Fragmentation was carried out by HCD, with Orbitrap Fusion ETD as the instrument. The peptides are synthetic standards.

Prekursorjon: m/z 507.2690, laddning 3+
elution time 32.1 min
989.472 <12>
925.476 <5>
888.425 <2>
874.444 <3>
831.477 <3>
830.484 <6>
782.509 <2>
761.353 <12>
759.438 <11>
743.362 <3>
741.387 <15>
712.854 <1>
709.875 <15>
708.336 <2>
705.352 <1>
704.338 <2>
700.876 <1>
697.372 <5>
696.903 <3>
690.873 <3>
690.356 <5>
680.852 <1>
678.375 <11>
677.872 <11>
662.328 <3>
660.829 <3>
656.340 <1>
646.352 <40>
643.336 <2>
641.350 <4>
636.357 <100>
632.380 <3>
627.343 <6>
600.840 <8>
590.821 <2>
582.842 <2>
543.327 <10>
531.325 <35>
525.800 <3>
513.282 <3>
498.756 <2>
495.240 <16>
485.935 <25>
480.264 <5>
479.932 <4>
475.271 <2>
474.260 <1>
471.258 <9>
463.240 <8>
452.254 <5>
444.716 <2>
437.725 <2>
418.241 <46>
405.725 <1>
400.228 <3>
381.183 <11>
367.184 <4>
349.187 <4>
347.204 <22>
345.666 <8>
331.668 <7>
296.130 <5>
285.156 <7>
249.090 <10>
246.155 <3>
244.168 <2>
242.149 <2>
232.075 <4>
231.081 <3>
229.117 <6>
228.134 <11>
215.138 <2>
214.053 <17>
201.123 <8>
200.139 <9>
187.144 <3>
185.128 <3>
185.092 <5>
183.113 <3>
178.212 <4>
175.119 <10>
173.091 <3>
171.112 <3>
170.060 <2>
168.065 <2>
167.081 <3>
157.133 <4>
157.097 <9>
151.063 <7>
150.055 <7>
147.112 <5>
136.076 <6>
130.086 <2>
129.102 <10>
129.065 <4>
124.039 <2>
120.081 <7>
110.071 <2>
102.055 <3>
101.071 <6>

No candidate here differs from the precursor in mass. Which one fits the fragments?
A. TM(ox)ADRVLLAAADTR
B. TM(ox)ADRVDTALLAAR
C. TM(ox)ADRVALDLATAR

C, TM(ox)ADRVALDLATAR. b and y ions matched in the spectrum: 9 for A, 10 for B and 19 for C.

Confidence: 0.99
Peak annotations: 175.119 y1; 246.155 y2; 347.204 y3; 418.241 y4; 531.325 y5; 646.352 y6; 759.438 y7; 543.327 y10²⁺; 600.840 y11²⁺; 636.357 y12²⁺; 709.875 y13²⁺; 249.090 b2; 296.130 b5²⁺; 345.666 b6²⁺; 381.183 b7²⁺; 874.444 b8; 437.725 b8²⁺; 989.472 b9; 495.240 b9²⁺; 400.228 y4-H2O; 677.872 y13-CH4SO²⁺; 700.876 y13-H2O²⁺; 185.092 b2-CH4SO; 231.081 b2-H2O; 697.372 b7-CH4SO; 925.476 b9-CH4SO; 485.935 precursor-CH4SO³⁺; 157.133 int AL-CO; 171.112 int VA; 173.091 int AT; 185.128 int AL; 201.123 int LD-CO; 229.117 int LD; 678.375 y13-CH4SO²⁺ isotope